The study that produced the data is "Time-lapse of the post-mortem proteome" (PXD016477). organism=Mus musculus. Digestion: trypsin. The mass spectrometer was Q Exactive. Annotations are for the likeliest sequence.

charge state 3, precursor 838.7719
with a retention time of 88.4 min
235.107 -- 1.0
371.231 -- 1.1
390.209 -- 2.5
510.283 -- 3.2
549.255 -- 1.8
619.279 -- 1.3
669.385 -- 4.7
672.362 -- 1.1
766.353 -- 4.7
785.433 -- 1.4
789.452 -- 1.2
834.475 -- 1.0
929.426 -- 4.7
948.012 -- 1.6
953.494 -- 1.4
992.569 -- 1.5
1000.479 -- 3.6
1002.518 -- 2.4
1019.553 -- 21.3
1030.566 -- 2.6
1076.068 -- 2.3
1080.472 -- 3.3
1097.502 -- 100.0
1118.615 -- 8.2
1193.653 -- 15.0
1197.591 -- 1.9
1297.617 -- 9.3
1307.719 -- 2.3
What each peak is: {"390.209": "y3", "619.279": "y5", "766.353": "y6", "1097.502": "y9", "549.255": "y9^2", "1297.617": "y11", "235.107": "b2", "834.475": "b8", "1019.553": "b10", "510.283": "b10^2", "1118.615": "b11", "1080.472": "y9-NH3", "1002.518": "b10-NH3", "371.231": "internal AVVT"}
ID: AYLGKTVTNAVVTVPAYFNDSQR (prob. 90%)
Modifications: none
Intensity explained: 78%
Bond coverage: 9 of 22
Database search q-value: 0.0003
Organism: Mus musculus